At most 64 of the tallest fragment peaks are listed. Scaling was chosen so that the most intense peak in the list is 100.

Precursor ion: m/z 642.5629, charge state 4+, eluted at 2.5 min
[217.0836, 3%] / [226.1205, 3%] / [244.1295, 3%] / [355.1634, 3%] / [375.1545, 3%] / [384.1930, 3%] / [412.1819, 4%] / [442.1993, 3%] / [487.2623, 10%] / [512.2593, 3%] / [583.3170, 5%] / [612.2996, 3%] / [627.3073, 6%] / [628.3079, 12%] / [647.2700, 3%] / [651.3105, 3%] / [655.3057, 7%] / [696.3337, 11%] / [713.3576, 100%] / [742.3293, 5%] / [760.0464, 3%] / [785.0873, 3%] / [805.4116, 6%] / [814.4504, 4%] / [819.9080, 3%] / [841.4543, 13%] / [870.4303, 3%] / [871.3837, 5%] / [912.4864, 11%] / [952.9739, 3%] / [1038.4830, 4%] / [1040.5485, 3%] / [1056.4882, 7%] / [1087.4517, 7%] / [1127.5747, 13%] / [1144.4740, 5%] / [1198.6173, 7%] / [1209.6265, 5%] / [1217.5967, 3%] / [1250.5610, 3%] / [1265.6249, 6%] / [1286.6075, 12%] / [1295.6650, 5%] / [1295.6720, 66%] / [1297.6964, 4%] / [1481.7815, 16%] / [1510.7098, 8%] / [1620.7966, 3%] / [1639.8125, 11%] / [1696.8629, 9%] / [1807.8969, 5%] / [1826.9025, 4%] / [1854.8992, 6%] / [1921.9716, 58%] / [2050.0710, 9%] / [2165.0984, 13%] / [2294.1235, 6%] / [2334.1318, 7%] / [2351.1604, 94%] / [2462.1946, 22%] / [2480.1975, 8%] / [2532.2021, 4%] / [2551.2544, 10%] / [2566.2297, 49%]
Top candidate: SEGEDKPQSEGKPASQAKPESQPR
P(correct): 99%
Other contenders: none
Chemical formula: C105H171N33O42
Theoretical neutral mass: 2566.2259 Da
Mass error: -1.3 ppm
Share of listed intensity explained: 71%
Bond coverage: 19 of 23
Protein's organism: Homo sapiens
Peaks accounted for:
[217.0836, 3%] <b2+> / [226.1205, 3%] <int. PQ> / [244.1295, 3%] <int. DK> / [355.1634, 3%] <?> / [375.1545, 3%] <?> / [384.1930, 3%] <?> / [412.1819, 4%] <?> / [442.1993, 3%] <?> / [487.2623, 10%] <y4+> / [512.2593, 3%] <y9-NH3++> / [583.3170, 5%] <int. PASQAK> / [612.2996, 3%] <?> / [627.3073, 6%] <int. PQSEGK> / [628.3079, 12%] <?> / [647.2700, 3%] <?> / [651.3105, 3%] <b19+++> / [655.3057, 7%] <?> / [696.3337, 11%] <y6-NH3+> / [713.3576, 100%] <y6+> / [742.3293, 5%] <?> / [760.0464, 3%] <?> / [785.0873, 3%] <?> / [805.4116, 6%] <y15++> / [814.4504, 4%] <?> / [819.9080, 3%] <?> / [841.4543, 13%] <y7+> / [870.4303, 3%] <?> / [871.3837, 5%] <b8+> / [912.4864, 11%] <y8+> / [952.9739, 3%] <y18-NH3++> / [1038.4830, 4%] <?> / [1040.5485, 3%] <y9+> / [1056.4882, 7%] <?> / [1087.4517, 7%] <b10+> / [1127.5747, 13%] <y10+> / [1144.4740, 5%] <b11+> / [1198.6173, 7%] <y11+> / [1209.6265, 5%] <?> / [1217.5967, 3%] <?> / [1250.5610, 3%] <?> / [1265.6249, 6%] <?> / [1286.6075, 12%] <?> / [1295.6650, 5%] <?> / [1295.6720, 66%] <y12+> / [1297.6964, 4%] <?> / [1481.7815, 16%] <?> / [1510.7098, 8%] <?> / [1620.7966, 3%] <?> / [1639.8125, 11%] <?> / [1696.8629, 9%] <y16+> / [1807.8969, 5%] <y17-NH3+> / [1826.9025, 4%] <?> / [1854.8992, 6%] <b18+> / [1921.9716, 58%] <y18+> / [2050.0710, 9%] <y19+> / [2165.0984, 13%] <y20+> / [2294.1235, 6%] <y21+> / [2334.1318, 7%] <y22-NH3+> / [2351.1604, 94%] <y22+> / [2462.1946, 22%] <y23-H2O+> / [2480.1975, 8%] <y23+> / [2532.2021, 4%] <?> / [2551.2544, 10%] <?> / [2566.2297, 49%] <?>

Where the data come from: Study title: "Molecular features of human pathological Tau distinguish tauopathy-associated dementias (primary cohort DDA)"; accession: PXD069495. Sample species: Homo sapiens. The sample: material: cerebral cortex; clinical group: chronic traumatic encephalopathy; extract: sarkosyl-insoluble fraction. Protease used: trypsin. Mass spectrometer: timsTOF Pro.